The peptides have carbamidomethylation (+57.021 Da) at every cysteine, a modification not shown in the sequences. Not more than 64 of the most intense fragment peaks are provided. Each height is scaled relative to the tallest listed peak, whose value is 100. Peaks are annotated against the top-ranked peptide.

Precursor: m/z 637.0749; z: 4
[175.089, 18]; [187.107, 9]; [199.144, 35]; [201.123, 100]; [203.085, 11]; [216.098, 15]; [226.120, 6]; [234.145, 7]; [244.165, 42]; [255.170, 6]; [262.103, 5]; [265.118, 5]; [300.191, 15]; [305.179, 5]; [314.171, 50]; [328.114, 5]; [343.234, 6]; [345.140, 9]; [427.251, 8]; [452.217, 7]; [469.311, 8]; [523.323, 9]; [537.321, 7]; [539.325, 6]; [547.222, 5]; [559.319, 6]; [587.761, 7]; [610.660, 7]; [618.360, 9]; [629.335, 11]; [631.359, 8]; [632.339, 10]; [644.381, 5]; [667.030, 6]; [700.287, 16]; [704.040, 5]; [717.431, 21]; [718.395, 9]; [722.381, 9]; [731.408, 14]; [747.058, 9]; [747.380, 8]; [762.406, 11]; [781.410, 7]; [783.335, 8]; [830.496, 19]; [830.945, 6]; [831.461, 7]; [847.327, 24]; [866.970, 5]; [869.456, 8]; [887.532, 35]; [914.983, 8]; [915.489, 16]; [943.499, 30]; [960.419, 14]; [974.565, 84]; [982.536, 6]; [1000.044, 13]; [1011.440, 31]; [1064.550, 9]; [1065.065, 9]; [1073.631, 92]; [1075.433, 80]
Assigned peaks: y5+ at 631.359, y6+ +M at 762.406, y13++ at 781.410, y14++ +V at 830.945, y16++ +PA at 914.983, y17++ +G at 943.499, y17+++ at 629.335, y18++ +L at 1000.044, y18+++ at 667.030, y19++ +E at 1064.550, b2+ +MA at 203.085, b5+ +SQE at 547.222, b7-NH3+ at 700.287, a2+ at 175.089, y16++ isotope at 915.489
Potential peptides:
  MASQELGPAVDKDKEALMEEILK: 90%
Modifications: none | Chemical formula: C109H185N27O38S2 | Calculated monoisotopic mass: 2544.2815 Da | Matched intensity: 16% | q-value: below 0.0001 | Neutral mass: 2544.270 Da | Order not fixed by the main ion series: M1-A2, S3-Q4, P8-A9, D11-L17, E19-K23

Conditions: Taxon: Cricetulus griseus. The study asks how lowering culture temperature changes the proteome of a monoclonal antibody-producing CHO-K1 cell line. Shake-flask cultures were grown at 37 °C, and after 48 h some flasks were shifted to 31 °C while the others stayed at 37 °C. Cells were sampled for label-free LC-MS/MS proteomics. Recorded for this sample: strain: CHO-K1 (monoclonal antibody producing); material: cells; medium: SFM-II; treatment: 37 °C (no shift). Digest: trypsin. Acquisition: HCD on Orbitrap Eclipse.